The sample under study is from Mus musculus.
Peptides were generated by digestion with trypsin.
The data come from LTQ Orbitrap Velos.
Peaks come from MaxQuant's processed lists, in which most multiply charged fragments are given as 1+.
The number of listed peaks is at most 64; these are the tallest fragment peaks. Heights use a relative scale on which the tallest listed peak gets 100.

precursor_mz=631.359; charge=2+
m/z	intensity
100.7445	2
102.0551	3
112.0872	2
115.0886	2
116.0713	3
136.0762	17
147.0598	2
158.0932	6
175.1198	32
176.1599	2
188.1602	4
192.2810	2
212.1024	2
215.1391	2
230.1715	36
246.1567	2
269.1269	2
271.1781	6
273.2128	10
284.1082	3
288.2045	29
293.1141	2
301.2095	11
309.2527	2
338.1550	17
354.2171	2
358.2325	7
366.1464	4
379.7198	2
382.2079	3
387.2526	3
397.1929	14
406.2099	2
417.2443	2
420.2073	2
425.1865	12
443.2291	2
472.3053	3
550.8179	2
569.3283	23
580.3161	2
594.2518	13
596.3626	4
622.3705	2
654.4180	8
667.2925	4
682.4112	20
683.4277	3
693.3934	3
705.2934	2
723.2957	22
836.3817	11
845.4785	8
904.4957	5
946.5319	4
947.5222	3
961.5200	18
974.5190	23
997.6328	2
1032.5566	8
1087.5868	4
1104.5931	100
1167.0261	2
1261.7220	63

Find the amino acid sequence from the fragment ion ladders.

Given a precursor m/z of 631.359 and a charge of 2+, the neutral mass equals 1260.703 Da.

y fragments, read from the C-terminus, starting with one water and one proton (19.018):
y1 175.1198: +156.1020 = R
y2 288.2045: +113.0847 = L/I
y3 417.2443: +129.0398 = E
y4 580.3161: +163.0718 = Y
y5 693.3934: +113.0773 = L/I
y7 904.4957: +211.1023 = a gap that could be N + P
y8 961.5200: +57.0243 = G
Gap from the last y ion to MH+: 300.19 = A with the terminal +229.16

b ladder as read from the N-terminus, with a proton (1.007) as the base:
b1 301.2095: +300.2022 = A with the terminal +229.16
b2 358.2325: +57.0230 = G
b4 569.3283: +211.0958 = a gap that could be N + P
b5 682.4112: +113.0829 = L/I
b6 845.4785: +163.0673 = Y
b7 974.5190: +129.0405 = E
Last b ion to MH+ minus water: 269.18 = a gap that could be L/I + R

The steps fix [+229.1629]-AG[211.0958]LYELR, where a mass stands for residues that they leave open. L stands for leucine or isoleucine, which have the same mass.

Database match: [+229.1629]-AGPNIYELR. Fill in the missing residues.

Gap 211.0958 -> PN (211.096)
Whole peptide: calculated 1260.703 Da, measured 1260.703.

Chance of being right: 99%
Assigned peaks:
- y_1, 175.1198
- y_2, 288.2045
- y_3, 417.2443
- y_4, 580.3161
- y_5, 693.3934
- y_7, 904.4957
- y_8, 961.5200
- b_1, 301.2095
- b_2, 358.2325
- b_4, 569.3283
- b_5, 682.4112
- b_6, 845.4785
- b_7, 974.5190
- y_1-NH3, 158.0932
- y_2-NH3, 271.1781
- a_1, 273.2128
- a_5, 654.4180
- precursor, 1261.7220
- int GPN, 269.1269
- int GPNI, 382.2079
- E immonium, 102.0551
- R-NH3 immonium, 112.0872
- Y immonium, 136.0762
- whole tag, 230.1715